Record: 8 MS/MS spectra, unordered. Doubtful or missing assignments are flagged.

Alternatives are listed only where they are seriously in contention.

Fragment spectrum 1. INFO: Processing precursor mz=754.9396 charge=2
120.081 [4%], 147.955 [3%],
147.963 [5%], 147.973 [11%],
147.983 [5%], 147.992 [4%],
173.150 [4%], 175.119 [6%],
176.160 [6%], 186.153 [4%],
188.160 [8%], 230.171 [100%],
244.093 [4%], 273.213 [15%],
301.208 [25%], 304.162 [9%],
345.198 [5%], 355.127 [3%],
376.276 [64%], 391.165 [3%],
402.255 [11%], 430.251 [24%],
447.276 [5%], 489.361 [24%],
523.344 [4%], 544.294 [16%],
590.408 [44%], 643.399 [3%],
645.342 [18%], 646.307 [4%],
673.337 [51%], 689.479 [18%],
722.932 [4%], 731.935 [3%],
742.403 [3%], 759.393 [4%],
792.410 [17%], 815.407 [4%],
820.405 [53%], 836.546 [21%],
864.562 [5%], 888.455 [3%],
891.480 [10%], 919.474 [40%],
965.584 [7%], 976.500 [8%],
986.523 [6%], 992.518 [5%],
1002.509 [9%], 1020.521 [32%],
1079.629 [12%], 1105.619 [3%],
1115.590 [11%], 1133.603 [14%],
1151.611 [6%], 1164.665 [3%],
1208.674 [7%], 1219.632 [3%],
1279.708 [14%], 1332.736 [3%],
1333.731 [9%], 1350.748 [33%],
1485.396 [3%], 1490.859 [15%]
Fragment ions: y1 +K(+229.16) = 376.276, y2 +L = 489.361, y3 +T = 590.408, y4 +V = 689.479, y5 +F = 836.546, y6 +E = 965.584, y7 +N = 1079.629, y8 +E = 1208.674, b1 +(+229.16)-A = 301.208, b2 +E = 430.251, b3 +N = 544.294, b4 +E = 673.337, b5 +F = 820.405, b6 +V = 919.474, b7 +T = 1020.521, b8 +L = 1133.603, b7-18 = 1002.509, b8-18 = 1115.590, a1 = 273.213, a2 = 402.255, a4 = 645.342, a5 = 792.410, a6 = 891.480, int. EN = 244.093, int. NEF = 391.165, Imm-F = 120.081, cleaved tag = 230.171
Hits:
1. (+229.16)-AENEFVTLK(+229.16) (50%)
2. (+229.16)-AENEFVTIK(+229.16) (50%)

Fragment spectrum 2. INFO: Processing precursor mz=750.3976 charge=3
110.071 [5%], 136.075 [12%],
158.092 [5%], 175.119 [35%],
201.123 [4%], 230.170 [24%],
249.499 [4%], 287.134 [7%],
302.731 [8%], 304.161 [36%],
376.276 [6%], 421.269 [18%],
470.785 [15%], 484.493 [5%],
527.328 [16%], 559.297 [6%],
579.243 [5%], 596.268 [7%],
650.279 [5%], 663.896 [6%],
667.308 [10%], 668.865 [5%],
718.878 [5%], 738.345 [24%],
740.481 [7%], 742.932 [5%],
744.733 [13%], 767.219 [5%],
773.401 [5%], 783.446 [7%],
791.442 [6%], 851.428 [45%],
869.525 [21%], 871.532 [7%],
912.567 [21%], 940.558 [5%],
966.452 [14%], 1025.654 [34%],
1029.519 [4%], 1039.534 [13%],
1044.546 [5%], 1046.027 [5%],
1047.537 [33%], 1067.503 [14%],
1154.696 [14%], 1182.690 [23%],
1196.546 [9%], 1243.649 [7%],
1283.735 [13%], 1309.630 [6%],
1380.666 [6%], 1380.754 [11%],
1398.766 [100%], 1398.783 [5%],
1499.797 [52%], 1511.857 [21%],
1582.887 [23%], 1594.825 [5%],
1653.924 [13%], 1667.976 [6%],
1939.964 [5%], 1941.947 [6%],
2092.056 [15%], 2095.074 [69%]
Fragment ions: y1 +R = 175.119, y2 +E = 304.161, y4 +YE = 596.268, y5 +A = 667.308, y6 +A = 738.345, y7 +I = 851.428, y8 +D = 966.452, y9 +T = 1067.503, y10 +E = 1196.546, y11 +I = 1309.630, y12 +A = 1380.666, b2 +(+229.16)-K(+229.16)H(+15.99) = 740.481, b3 +E = 869.525, b4 +A = 940.558, b4^2 = 470.785, b5^2 +I = 527.328, b6 +E = 1182.690, b7 +T = 1283.735, b8 +D = 1398.766, b9 +I = 1511.857, b10 +A = 1582.887, b11 +A = 1653.924, y1-17 = 158.092, y2-17 = 287.134, y4-17 = 579.243, y5-17 = 650.279, b8-18 = 1380.754, b14-17^2 = 1029.519, a4 = 912.567, a6 = 1154.696, Imm-H = 110.071, Imm-Y = 136.075, cleaved tag = 230.170
Hits:
1. (+229.16)-K(+229.16)H(+15.99)EAIETDIAAYEER (90%)
Modifications: a TMT 6/10/11-plex tag on the N-terminus, a TMT 6/10/11-plex tag on K1 and oxidation on H2 | Elemental formula: C92[13C]8H159N23[15N]2O33 | Theoretical neutral mass: 2248.1741 Da | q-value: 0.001 | Source protein: Spectrin beta chain (SPTBN1, A0A8C0T149) | Order not shown by the fragments: K1-H2, Y12-E13

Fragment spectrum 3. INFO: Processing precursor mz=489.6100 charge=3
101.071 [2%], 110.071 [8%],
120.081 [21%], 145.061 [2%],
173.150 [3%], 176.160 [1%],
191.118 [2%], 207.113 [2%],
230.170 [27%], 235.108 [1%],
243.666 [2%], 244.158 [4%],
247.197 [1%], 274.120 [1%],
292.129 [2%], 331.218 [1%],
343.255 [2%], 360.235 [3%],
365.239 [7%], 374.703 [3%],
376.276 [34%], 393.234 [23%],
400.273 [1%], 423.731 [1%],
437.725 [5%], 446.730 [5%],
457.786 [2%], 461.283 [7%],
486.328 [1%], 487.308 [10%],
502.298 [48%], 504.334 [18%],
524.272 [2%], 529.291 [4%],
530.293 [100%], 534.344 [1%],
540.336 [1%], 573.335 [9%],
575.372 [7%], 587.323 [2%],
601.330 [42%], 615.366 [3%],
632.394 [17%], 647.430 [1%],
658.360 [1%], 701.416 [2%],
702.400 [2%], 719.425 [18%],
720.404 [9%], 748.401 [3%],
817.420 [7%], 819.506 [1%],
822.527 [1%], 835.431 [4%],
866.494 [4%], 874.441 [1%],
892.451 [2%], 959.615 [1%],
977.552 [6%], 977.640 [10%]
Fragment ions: y1 +K(+229.16) = 376.276, y2 +Q = 504.334, y3 +A = 575.372, y4 +G = 632.394, y5 +S = 719.425, y6 +F = 866.494, b1 +(+229.16)-Y = 393.234, b2 +H = 530.293, b3 +A = 601.330, b4 +F = 748.401, b4^2 = 374.703, b5 +S = 835.431, b6 +G = 892.451, b6^2 = 446.730, y2-17 = 487.308, y2-17^2 = 244.158, y4-17 = 615.366, y5-18 = 701.416, y5-17 = 702.400, b5-18 = 817.420, b6-18 = 874.441, b6-18^2 = 437.725, a1 = 365.239, a2 = 502.298, a3 = 573.335, a4 = 720.404, int. SG = 145.061, int. FS-28 = 207.113, int. FS = 235.108, int. FSG-18 = 274.120, int. FSG = 292.129, Imm-Q = 101.071, Imm-H = 110.071, Imm-F = 120.081, cleaved tag = 230.170
Hits:
1. (+229.16)-YHAFSGAQK(+229.16) (99%)
Modifications: a TMT 6/10/11-plex tag on the N-terminus and a TMT 6/10/11-plex tag on K9 | Elemental formula: C62[13C]8H105N15[15N]2O17 | Theoretical neutral mass: 1465.8083 Da | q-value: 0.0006 | Order not shown by the fragments: none

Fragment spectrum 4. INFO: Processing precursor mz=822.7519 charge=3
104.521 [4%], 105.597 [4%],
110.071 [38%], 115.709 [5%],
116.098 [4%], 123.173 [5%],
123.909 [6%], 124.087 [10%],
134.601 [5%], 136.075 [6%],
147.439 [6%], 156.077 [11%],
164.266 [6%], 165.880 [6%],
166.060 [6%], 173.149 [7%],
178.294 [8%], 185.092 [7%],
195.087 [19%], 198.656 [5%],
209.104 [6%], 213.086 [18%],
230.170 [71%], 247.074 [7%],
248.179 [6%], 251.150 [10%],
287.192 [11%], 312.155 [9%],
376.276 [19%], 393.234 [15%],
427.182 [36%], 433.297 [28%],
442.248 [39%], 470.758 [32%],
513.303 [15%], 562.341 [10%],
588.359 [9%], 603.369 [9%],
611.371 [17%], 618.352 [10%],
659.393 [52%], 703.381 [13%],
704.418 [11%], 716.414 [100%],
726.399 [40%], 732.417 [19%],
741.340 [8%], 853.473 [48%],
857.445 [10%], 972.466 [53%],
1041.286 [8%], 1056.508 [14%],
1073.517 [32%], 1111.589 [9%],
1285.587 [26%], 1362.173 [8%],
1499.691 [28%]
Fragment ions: y1 +K(+229.16) = 376.276, y2 +G = 433.297, y3 +E = 562.341, y4 +P = 659.393, y5 +G = 716.414, y6 +H = 853.473, b1 +(+229.16)-G = 287.192, b4 +PNL = 611.371, b5 +D = 726.399, b6 +M = 857.445, b7 +D = 972.466, b8 +T = 1073.517, b10 +PD = 1285.587, b12 +VD = 1499.691, int. PD-28 = 185.092, int. HG = 195.087, int. PD = 213.086, int. DM = 247.074, int. IH = 251.150, int. PDV = 312.155, int. PDVD = 427.182, Imm-H = 110.071, cleaved tag = 230.170
Hits:
1. (+229.16)-GPNLDMDTPDVDIHGPEGK(+229.16) as its M+1 isotope (99%)
Modifications: a TMT 6/10/11-plex tag on the N-terminus and a TMT 6/10/11-plex tag on K19 | Elemental formula: C100[13C]8H171N25[15N]2O36S | Theoretical neutral mass: 2464.2310 Da | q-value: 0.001 | Source protein: AHNAK nucleoprotein (AHNAK, A0A8C0MJ24) | Order not shown by the fragments: P2-L4, P9-D10, V11-D12

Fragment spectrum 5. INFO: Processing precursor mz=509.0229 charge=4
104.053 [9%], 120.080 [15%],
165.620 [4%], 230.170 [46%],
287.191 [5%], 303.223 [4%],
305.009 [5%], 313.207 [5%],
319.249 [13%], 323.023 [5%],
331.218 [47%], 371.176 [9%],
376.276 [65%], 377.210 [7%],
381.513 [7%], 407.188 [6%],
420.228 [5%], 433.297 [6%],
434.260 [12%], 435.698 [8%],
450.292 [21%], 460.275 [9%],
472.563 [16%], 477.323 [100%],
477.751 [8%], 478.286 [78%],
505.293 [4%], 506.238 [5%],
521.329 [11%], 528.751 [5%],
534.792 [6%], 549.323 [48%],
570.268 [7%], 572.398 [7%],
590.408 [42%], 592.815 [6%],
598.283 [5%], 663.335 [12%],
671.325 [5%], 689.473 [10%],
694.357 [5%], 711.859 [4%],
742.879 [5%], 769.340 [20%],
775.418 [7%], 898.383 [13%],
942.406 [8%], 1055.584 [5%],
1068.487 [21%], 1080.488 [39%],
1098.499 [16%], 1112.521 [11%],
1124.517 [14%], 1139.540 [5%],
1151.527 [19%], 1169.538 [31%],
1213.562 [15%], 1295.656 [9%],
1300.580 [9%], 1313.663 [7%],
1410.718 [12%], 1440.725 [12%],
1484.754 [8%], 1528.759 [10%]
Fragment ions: y1 +K(+229.16) = 376.276, y2 +T = 477.323, y3 +L = 590.408, y4 +V = 689.473, y10^2 = 694.357, y11 +P = 1484.754, y11^2 = 742.879, b1 +(+229.16)-T = 331.218, b2 +F = 478.286, b3 +A = 549.323, b5 +PE = 775.418, b6 +E(+37.95) = 942.406, b9 +ISA = 1213.562, y3-18 = 572.398, y3-17^2 = 287.191, b2-18 = 460.275, b8-18 = 1124.517, a1 = 303.223, a2 = 450.292, a3 = 521.329, Imm-M = 104.053, Imm-F = 120.080, cleaved tag = 230.170
Hits:
1. (+229.16)-TFAPEEISAMVLTK(+229.16) plus a calcium ion in place of two protons (+37.947 Da), site not determined (90%)
Source protein: Endoplasmic reticulum chaperone BIP (HSPA5, A0A8C0MIT4)

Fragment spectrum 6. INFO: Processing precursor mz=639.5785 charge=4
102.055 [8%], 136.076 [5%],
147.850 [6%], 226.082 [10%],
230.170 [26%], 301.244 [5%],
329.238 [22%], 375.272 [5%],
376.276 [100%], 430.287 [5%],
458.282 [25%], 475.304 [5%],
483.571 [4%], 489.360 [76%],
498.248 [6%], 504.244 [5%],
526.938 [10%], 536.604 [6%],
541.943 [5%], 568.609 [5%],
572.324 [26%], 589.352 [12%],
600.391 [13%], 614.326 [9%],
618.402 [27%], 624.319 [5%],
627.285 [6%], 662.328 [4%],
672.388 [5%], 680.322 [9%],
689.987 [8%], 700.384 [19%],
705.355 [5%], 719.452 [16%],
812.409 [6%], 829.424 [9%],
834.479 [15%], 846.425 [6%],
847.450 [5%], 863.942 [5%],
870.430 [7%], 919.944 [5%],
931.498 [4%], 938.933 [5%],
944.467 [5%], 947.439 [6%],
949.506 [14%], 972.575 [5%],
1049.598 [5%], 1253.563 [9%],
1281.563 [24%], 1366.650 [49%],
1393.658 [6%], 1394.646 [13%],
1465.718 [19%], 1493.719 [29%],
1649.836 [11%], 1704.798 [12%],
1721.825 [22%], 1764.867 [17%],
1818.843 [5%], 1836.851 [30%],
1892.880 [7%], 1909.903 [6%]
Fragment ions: no assignments
Hits: unidentified

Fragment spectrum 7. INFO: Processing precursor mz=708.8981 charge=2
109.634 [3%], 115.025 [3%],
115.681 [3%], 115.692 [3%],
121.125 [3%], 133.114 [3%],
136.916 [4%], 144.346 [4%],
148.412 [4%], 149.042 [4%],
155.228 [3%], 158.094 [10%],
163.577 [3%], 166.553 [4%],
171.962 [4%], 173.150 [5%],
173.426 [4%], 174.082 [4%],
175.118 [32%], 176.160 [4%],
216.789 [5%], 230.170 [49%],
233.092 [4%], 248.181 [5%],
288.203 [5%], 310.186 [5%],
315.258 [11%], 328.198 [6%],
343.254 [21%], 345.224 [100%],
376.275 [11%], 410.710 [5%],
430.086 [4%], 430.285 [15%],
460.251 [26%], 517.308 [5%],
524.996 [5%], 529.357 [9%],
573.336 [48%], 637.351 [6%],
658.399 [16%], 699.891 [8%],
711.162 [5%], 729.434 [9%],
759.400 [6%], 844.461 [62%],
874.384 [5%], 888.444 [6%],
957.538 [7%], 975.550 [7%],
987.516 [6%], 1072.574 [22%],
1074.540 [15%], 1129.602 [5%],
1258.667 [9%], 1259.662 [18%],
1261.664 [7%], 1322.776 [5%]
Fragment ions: y1 +R = 175.118, y2 +L = 288.203, y3 +G = 345.224, y4 +N(+0.98) = 460.251, y5 +I = 573.336, y7 +AD = 759.400, y8 +E = 888.444, y9 +V = 987.516, y10 +S = 1074.540, b1 +(+229.16)-L = 343.254, b2 +S = 430.285, b3 +V = 529.357, b4 +E = 658.399, b5 +A = 729.434, b6 +D = 844.461, b7 +I = 957.538, b8 +N(+0.98) = 1072.574, b9 +G = 1129.602, y1-17 = 158.094, y3-17 = 328.198, a1 = 315.258, precursor-18^2 = 699.891, cleaved tag = 230.170
Hits:
1. (+229.16)-LSVEADIN(+0.98)GLR (99%)
Modifications: a TMT 6/10/11-plex tag on the N-terminus and deamidation on N8 | Elemental formula: C58[13C]4H106N15[15N]O21 | Theoretical neutral mass: 1415.7823 Da | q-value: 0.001 | Source protein: Keratin, type I cytoskeletal 17 (KRT17, Q04695) | Order not shown by the fragments: none

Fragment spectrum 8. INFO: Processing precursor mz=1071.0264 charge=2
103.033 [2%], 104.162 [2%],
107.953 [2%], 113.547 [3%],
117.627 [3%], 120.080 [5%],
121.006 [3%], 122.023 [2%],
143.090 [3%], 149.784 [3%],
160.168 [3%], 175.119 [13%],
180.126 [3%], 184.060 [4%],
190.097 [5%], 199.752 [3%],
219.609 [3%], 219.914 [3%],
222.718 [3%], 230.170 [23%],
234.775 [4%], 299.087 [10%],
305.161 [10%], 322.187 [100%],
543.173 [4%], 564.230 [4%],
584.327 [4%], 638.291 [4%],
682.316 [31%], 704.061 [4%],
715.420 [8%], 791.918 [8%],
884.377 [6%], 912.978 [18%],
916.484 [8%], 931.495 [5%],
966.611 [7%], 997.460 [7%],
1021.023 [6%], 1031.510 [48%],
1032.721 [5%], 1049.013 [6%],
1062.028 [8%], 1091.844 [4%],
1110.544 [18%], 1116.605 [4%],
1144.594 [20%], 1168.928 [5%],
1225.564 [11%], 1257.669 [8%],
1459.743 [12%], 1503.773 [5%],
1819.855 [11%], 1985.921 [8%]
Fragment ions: y1 +R = 175.119, y2 +F = 322.187, y6 = 682.316, y8 +SD = 884.377, y9 +I = 997.460, y10 +I = 1110.544, y11 +D = 1225.564, b5 = 916.484, b6 +D = 1031.510, b7 +I = 1144.594, b8 +I = 1257.669, b10 +SD = 1459.743, b14 = 1819.855, y2-17 = 305.161, a7 = 1116.605, precursor-18^2 = 1062.028, Imm-F = 120.080, cleaved tag = 230.170
Hits:
1. (+229.16)-TDLEK(+100.02)DIISDTSGDFR (40%)

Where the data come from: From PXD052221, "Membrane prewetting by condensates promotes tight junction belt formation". Derived from Canis lupus familiaris. Time-resolved APEX2 proximity proteomics of ZO-1 in MDCK-II cells after a calcium switch, to follow how tight junction composition changes during belt assembly. Samples are compared with the calcium-depleted state (time zero) using TMT10plex labelling. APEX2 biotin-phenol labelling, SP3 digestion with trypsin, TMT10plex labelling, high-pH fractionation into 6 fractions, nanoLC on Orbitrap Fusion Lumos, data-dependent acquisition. Proteins were proteolysed with trypsin. Instrument for these spectra: Orbitrap Fusion Lumos.